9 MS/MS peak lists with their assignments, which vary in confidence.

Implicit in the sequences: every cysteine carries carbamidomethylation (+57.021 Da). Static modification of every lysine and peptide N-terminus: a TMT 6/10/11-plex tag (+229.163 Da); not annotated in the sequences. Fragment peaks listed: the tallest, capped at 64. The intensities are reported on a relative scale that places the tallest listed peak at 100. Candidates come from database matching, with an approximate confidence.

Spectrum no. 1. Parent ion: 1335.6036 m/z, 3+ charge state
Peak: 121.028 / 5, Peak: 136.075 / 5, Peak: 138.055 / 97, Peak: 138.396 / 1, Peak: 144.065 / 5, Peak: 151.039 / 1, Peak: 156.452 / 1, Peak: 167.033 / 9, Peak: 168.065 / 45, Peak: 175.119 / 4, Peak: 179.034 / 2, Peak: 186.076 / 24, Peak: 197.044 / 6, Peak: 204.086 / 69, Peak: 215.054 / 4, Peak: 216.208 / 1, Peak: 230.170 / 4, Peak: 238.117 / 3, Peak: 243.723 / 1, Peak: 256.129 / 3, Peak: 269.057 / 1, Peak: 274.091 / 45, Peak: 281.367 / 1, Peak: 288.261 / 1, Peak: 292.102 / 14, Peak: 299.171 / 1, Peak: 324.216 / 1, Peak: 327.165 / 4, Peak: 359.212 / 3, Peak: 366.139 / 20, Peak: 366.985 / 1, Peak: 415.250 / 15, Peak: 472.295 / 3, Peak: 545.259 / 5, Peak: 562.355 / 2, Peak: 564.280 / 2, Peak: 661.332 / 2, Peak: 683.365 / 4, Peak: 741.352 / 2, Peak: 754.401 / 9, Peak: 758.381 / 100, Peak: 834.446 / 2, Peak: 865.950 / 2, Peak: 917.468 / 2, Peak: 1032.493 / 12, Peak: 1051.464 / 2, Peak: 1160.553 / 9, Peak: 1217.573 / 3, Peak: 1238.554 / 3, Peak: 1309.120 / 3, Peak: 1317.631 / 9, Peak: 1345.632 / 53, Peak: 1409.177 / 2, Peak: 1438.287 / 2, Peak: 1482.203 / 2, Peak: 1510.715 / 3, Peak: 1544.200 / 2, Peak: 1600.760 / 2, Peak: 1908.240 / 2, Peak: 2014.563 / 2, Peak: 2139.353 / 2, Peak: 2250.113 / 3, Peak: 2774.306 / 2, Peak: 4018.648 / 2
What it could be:
#1 GQPGNAYDGAGQPSAAYLSMSQGAVANANST[Phospho]PPPYER selected as M+1 | tentative
#2 GQPGNAYDGAGQPSAAYLSMSQGAVANANS[Phospho]TPPPYER selected as M+1 | speculative
#3 GQPGNAYDGAGQPSAAYLSMS[Phospho]QGAVANANSTPPPYER selected as M+1 | speculative
#4 GQPGNAYDGAGQPSAAY[Phospho]LSMSQGAVANANSTPPPYER selected as M+1 | speculative
Localization is not certain.
Marked peaks, assuming the first:
  758.381 y6
  1345.632 b12
  415.250 b2
  1032.493 b8
  754.401 b6
  1317.631 a12
  1160.553 b10
  136.075 immonium Y
  175.119 y1
  327.165 internal-PSAA
  683.365 b5
  230.170 whole tag
  1217.573 b11
  256.129 internal-PSA
  238.117 internal-PSA-H2O
  917.468 b7
  1600.760 b15
  661.332 y5
  1409.177 y28-H3PO4 2+
  741.352 y6-NH3
  564.280 y4
  299.171 internal-GAVA

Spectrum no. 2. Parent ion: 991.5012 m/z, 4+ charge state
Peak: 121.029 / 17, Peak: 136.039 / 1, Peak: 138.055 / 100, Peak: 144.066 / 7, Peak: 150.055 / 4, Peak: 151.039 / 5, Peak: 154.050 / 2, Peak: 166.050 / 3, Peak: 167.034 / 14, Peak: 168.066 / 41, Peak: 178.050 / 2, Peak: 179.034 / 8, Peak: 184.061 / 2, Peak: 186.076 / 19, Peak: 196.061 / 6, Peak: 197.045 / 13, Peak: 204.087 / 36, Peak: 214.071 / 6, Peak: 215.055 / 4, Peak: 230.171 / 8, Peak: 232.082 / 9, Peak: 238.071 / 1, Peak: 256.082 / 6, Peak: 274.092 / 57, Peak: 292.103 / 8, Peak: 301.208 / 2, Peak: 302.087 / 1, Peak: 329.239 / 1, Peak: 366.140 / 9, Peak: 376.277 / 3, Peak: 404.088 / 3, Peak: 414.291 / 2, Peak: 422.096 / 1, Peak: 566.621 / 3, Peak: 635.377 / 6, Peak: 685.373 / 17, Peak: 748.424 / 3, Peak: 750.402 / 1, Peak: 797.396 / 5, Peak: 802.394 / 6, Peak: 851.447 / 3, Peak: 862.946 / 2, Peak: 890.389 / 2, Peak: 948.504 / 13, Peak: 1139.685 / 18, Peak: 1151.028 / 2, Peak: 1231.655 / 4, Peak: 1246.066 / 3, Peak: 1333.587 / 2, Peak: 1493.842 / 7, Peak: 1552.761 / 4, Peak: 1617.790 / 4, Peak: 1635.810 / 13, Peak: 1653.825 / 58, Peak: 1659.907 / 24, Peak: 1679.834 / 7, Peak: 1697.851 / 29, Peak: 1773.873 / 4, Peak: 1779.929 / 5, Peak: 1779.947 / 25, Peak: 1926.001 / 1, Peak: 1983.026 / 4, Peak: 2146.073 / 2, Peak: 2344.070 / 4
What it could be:
#1 VSGPDPKPGS[Phospho]NCSPAQSVLSEVPSVPTN[Deamidated]GMAK | fair
Marked peaks:
  1139.685 b7
  685.373 b5
  948.504 y7
  230.171 whole tag
  635.377 y4
  1231.655 y10
  376.277 y1
  851.447 y6
  329.239 b1
  750.402 y5

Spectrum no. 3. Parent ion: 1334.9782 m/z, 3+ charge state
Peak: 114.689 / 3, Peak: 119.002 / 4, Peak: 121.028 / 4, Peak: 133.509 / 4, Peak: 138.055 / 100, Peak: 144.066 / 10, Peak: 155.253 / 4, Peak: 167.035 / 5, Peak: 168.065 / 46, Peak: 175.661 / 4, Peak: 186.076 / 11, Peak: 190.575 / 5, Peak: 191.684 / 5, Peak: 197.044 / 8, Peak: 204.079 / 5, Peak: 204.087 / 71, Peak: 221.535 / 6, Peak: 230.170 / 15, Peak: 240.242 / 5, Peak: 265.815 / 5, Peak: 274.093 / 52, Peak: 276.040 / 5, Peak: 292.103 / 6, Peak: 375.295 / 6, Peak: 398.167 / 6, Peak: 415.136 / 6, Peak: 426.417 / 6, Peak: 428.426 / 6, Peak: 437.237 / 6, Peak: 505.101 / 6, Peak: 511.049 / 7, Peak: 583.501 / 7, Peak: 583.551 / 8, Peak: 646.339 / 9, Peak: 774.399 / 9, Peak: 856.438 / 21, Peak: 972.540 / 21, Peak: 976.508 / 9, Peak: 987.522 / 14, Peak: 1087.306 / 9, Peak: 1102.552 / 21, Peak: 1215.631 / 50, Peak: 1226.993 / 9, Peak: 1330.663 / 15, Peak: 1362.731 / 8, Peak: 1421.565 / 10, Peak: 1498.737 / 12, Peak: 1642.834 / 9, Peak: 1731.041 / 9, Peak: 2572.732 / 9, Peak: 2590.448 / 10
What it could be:
#1 FPGDQVVNGAGPELSTGPSPGS[Phospho]PTLDIDQSIEQLNR selected as M+1 | speculative
#2 FPGDQVVNGAGPELSTGPS[Phospho]PGSPTLDIDQSIEQLNR selected as M+1 | speculative
#3 FPGDQVVNGAGPELS[Phospho]TGPSPGSPTLDIDQSIEQLNR selected as M+1 | speculative
#4 FPGDQVVN[Deamidated]GAGPELS[Phospho]TGPSPGSPTLDIDQSIEQLNR | speculative
Marked peaks, assuming the first:
  1215.631 y10
  1102.552 y9
  972.540 b7
  856.438 b6-NH3
  1330.663 y11
  230.170 whole tag
  987.522 y8
  646.339 b4
  774.399 b5
  398.167 internal-PGDQ

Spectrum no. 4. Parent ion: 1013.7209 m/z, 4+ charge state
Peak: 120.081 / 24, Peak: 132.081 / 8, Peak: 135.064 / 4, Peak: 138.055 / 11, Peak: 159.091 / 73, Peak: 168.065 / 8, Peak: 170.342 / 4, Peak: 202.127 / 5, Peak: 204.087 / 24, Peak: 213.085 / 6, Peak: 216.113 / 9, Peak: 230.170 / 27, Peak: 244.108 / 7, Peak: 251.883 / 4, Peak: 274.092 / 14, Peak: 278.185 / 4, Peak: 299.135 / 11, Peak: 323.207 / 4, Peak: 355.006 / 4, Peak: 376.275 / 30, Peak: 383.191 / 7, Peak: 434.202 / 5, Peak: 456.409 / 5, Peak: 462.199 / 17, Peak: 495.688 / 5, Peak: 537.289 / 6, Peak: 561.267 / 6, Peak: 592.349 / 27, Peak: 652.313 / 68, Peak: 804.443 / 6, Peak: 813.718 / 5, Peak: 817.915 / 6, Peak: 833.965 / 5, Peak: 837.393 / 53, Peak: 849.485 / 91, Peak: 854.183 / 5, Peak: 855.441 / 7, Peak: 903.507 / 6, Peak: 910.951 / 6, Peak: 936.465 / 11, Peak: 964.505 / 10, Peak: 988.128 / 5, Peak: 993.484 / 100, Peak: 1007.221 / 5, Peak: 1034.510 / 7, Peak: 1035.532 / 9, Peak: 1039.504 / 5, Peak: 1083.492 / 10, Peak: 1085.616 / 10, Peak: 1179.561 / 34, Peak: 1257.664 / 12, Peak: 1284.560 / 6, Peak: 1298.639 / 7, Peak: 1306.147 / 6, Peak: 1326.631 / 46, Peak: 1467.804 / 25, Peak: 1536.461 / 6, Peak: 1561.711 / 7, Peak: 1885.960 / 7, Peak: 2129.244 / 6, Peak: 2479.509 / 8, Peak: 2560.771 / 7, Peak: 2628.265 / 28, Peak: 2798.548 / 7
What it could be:
#1 GSYN[Deamidated]GQVGWFPSNYVTEEGDS[Phospho]PLGDHVGSLSEK | good
Modifications: deamidation on N4 and phosphorylation on S21; Formula: C170[13C]8H262N41[15N]2O63P; Share of listed intensity explained: 75%
Marked peaks:
  993.484 b8
  849.485 y6
  159.091 immonium W
  652.313 b4
  837.393 b6
  1326.631 b10
  1179.561 b9
  376.275 y1
  2628.265 y23-H3PO4
  592.349 y3
  230.170 whole tag
  1467.804 y12
  120.081 immonium F
  462.199 internal-PSNY
  1257.664 y10
  299.135 internal-PSN
  936.465 b7
  1085.616 y8
  1083.492 y18 2+
  216.113 internal-GW-CO
  1298.639 a10
  383.191 internal-PLGD
  244.108 internal-GW
  1034.510 y18-H3PO4 2+
  561.267 internal-PSNYV
  537.289 b3

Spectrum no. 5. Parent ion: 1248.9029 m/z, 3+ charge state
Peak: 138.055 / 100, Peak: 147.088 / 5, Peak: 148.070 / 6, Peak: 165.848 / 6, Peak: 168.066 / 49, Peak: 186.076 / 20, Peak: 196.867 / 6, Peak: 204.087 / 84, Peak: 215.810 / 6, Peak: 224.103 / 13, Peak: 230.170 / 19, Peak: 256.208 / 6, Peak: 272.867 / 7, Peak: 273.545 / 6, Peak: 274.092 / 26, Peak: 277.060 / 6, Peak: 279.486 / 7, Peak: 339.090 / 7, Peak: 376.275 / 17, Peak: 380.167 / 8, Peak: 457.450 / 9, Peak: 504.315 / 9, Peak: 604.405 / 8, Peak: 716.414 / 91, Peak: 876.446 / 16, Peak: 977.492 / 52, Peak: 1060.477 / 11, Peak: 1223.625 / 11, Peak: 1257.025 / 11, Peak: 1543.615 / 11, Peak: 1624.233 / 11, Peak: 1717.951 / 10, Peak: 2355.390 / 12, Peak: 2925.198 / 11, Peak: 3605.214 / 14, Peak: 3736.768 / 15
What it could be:
#1 GLCRCRWS[Phospho]HAVCGTDGHTYANVCALQAASR selected as M+1 | speculative
#2 GLCRCRWSHAVCGT[Phospho]DGHTYANVCALQAASR selected as M+1 | speculative
#3 GLCRCRWSHAVCGTDGHT[Phospho]YANVCALQAASR selected as M+1 | speculative
#4 GLCRCRWSHAVCGTDGHTY[Phospho]ANVCALQAASR selected as M+1 | speculative
Localization is not certain.
Marked peaks, assuming the first:
  716.414 b4
  230.170 whole tag
  876.446 b5

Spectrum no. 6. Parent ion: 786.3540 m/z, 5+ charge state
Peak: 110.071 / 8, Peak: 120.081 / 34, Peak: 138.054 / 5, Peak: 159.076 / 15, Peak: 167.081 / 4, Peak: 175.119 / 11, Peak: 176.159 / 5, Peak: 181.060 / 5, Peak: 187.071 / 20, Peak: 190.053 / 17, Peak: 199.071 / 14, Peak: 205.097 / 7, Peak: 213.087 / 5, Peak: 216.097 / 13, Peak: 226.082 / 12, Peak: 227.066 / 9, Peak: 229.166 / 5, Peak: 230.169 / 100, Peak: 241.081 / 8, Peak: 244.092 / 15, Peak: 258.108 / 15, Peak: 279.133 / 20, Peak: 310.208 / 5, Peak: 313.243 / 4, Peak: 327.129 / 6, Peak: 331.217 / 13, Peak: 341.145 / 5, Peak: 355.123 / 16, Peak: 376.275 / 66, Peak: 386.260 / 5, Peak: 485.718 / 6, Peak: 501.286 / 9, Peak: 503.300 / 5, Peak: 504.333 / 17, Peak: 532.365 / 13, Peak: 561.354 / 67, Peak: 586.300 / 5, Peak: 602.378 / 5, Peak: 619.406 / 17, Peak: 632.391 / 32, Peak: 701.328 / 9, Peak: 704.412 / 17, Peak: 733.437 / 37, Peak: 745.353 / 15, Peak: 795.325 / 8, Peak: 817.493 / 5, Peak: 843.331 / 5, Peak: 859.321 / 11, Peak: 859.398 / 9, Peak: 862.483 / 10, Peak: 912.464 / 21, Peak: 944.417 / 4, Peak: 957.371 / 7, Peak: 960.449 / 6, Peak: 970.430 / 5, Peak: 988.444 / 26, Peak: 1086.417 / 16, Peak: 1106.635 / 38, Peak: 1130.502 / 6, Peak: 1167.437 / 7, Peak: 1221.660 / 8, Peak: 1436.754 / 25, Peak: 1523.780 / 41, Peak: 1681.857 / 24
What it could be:
#1 TTS[Phospho]EDNEVFGEADANQNN[Deamidated]GTSSQDTAVTDSKR | tentative
#2 TT[Phospho]SEDNEVFGEADANQNNGTSSQDTAVTDSKR selected as M+1 | speculative
#3 TTS[Phospho]EDNEVFGEADANQNNGTSSQDTAVTDSKR selected as M+1 | speculative
#4 TTS[Phospho]EDNEVFGEADAN[Deamidated]QNNGTSSQDTAVTDSKR | speculative
Marked peaks, assuming the first:
  230.169 whole tag
  1523.780 y12
  1106.635 y8
  120.081 immonium F
  988.444 b7-H3PO4
  1436.754 y11
  1681.857 y14
  619.406 y3
  1086.417 b7
  258.108 internal-GEA
  745.353 b5-H3PO4
  331.217 b1
  175.119 y1
  859.398 b6-H3PO4
  501.286 b3-H3PO4
  1221.660 y9
  957.371 b6
  503.300 y7 2+
  843.331 b5
  310.208 y3 2+
  602.378 y3-NH3

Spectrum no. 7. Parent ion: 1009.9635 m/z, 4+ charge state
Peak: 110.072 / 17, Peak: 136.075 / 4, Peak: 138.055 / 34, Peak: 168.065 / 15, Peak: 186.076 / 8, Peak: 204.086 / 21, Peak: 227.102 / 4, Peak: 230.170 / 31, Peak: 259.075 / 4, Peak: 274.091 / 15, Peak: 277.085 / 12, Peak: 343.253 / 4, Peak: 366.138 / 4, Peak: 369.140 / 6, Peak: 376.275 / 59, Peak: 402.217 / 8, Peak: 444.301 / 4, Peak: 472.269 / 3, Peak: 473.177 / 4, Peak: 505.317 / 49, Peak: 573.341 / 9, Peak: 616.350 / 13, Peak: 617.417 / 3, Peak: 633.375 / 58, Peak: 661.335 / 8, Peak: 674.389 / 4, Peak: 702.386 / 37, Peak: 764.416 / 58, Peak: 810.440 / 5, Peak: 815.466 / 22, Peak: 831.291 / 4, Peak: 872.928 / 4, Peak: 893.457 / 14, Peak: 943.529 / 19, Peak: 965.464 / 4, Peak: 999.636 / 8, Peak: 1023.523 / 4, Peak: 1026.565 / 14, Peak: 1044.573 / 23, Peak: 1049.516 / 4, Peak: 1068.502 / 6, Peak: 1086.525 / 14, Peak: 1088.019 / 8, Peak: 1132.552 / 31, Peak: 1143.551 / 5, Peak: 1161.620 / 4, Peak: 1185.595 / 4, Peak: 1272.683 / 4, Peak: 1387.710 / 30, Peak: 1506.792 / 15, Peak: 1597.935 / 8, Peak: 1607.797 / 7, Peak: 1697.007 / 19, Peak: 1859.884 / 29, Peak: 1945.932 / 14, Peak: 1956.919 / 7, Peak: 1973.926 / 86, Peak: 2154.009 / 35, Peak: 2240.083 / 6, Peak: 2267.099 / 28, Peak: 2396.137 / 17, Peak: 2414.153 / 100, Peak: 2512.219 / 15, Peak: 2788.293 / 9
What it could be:
#1 LTEELQTVEN[Deamidated]GYHDNPTLEVM[Oxidation]ET[Phospho]SSEMQEK | good
Modifications: deamidation on N10, oxidation on M21 and phosphorylation on T23; Formula: C161[13C]8H269N38[15N]2O67PS2; Share of listed intensity explained: 74%
Marked peaks:
  2414.153 b19
  1973.926 b15
  376.275 y1
  764.416 y4
  633.375 y3
  505.317 y2
  702.386 b4
  2154.009 b17-H2O
  230.170 whole tag
  1387.710 b10
  1859.884 b14
  2267.099 b18-H2O
  1044.573 b7
  815.466 b5
  943.529 b6
  2396.137 b19-H2O
  110.072 immonium H
  1026.565 b7-H2O
  1086.525 b17 2+
  1945.932 a15
  893.457 y5
  616.350 y3-NH3
  277.085 internal-M[Oxidation]E
  573.341 b3
  1607.797 b12
  444.301 b2
  674.389 a4
  1272.683 b9
  1049.516 y7-H2O
  259.075 internal-M[Oxidation]E-H2O
  872.928 b13 2+
  473.177 internal-N[Deamidated]GYH
  343.253 b1
  136.075 immonium Y

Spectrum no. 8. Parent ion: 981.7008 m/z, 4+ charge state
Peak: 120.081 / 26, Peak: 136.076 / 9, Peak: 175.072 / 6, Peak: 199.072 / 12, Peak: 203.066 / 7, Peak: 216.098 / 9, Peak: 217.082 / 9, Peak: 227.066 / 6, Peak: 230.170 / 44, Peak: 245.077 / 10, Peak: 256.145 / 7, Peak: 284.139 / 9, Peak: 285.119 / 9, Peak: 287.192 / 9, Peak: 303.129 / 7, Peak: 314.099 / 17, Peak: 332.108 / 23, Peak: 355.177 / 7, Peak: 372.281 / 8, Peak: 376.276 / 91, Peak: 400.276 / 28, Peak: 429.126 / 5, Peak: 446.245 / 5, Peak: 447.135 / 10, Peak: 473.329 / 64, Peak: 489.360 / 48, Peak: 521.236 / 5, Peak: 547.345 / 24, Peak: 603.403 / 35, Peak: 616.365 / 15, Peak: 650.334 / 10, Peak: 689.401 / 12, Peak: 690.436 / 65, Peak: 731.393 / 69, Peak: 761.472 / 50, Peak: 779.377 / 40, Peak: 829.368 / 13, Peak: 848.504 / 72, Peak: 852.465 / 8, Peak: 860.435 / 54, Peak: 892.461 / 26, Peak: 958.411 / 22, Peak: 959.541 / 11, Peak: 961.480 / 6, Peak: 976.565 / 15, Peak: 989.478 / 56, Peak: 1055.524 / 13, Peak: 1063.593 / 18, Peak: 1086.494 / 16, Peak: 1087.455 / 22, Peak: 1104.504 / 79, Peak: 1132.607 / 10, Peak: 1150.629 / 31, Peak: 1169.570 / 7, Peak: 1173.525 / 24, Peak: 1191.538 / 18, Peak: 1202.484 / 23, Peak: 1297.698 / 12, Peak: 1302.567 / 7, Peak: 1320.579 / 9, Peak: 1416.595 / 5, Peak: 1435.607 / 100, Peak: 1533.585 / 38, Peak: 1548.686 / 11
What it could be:
#1 SEGFELYNNSTQNGS[Phospho]PESPQLPWAEYSEPK | speculative
#2 SEGFELYNNSTQNGSPES[Phospho]PQLPWAEYSEPK | speculative
#3 SEGFELYNNS[Phospho]TQNGSPESPQLPWAEYSEPK | speculative
#4 SEGFELYNNST[Phospho]QNGSPESPQLPWAEYSEPK | speculative
Localization is not certain.
Marked peaks, assuming the first:
  376.276 y1
  473.329 y2
  230.170 whole tag
  779.377 b5
  892.461 b6
  120.081 immonium F
  1055.524 b7
  689.401 y4
  650.334 b4
  136.076 immonium Y
  285.119 internal-NST-H2O
  852.465 y5
  303.129 internal-NST
  1169.570 b8
  355.177 internal-PWA
  446.245 b2

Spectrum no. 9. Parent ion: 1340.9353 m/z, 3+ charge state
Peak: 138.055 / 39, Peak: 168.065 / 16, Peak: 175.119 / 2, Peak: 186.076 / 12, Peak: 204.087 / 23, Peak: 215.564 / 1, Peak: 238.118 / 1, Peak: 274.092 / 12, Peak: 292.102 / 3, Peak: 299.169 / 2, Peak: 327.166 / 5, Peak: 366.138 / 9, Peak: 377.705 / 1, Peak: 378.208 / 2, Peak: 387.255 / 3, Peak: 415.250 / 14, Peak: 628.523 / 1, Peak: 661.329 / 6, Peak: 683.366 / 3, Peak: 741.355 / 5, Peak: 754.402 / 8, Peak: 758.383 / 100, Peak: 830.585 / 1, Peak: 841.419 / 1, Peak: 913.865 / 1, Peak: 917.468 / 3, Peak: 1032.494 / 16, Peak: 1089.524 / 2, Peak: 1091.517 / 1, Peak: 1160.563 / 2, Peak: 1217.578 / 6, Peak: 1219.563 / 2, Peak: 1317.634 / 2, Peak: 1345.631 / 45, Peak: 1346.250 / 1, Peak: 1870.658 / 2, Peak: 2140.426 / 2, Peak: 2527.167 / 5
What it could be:
#1 GQPGNAYDGAGQPSAAYLSM[Oxidation]SQGAVANANST[Phospho]PPPYER selected as M+1 | fair
#2 GQPGNAYDGAGQPSAAYLSM[Oxidation]SQGAVANANS[Phospho]TPPPYER selected as M+1 | speculative
#3 GQPGNAYDGAGQPSAAYLSM[Oxidation]S[Phospho]QGAVANANSTPPPYER selected as M+1 | speculative
Localization is not certain.
Marked peaks, assuming the first:
  758.383 y6
  1345.631 b12
  1032.494 b8
  415.250 b2
  754.402 b6
  661.329 y5
  1217.578 b11
  327.166 internal-PSAA
  741.355 y6-NH3
  683.366 b5
  917.468 b7
  387.255 a2
  1317.634 a12
  299.169 internal-GAVA
  175.119 y1
  1089.524 b9
  1160.563 b10
  841.419 y7-H3PO4

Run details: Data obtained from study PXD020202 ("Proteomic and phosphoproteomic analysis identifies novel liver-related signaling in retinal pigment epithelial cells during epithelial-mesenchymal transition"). The sample analysed here came from Homo sapiens. The protein sample was treated with trypsin for digestion. The peptides were measured on Q Exactive. Fragment m/z values are singly charged equivalents where a charge could be assigned, and as recorded otherwise.